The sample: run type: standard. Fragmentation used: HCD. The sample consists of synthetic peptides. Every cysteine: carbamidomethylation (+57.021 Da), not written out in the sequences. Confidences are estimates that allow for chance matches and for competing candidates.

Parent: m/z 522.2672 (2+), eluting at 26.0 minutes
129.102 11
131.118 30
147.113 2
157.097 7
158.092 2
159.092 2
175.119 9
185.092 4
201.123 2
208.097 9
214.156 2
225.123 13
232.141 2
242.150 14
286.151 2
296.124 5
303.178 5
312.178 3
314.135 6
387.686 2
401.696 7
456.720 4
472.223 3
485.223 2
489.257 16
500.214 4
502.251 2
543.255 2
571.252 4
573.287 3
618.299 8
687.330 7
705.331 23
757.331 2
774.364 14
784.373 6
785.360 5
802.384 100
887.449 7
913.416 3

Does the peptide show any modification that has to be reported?
No.

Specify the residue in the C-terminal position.
Residue: arginine (R).

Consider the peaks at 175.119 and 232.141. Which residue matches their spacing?
Subtraction gives 57.022, which matches the residue mass of glycine (G) (57.021).

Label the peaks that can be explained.
internal PS-CO (157.097) | y(1)-NH3+ (158.092) | imm(W) (159.092) | y(1)+ (175.119) | internal PS (185.092) | a(2)+ (214.156) | b(2)-NH3+ (225.123) | y(2)+ (232.141) | b(2)+ (242.150) | y(3)-NH3+ (286.151) | internal PSE-H2O (296.124) | y(3)+ (303.178) | internal PSE (314.135) | y(7)++ (401.696) | y(8)-H2O++ (456.720) | y(4)+ (489.257) | internal PSEW (500.214) | internal PSEWA (571.252) | y(5)+ (618.299) | y(6)+ (705.331) | y(7)-H2O+ (784.373) | y(7)-NH3+ (785.360) | y(7)+ (802.384) | y(8)-NH3+ (913.416)

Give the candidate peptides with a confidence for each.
{"LQPSEWAGR": 0.99}

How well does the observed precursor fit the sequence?
Calculated m/z: 522.2671; error: +0.2 ppm.

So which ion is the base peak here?
Peak m/z 802.384 -> y(7)+: the last 7 residues (PSEWAGR), charge 1+.

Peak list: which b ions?
b2.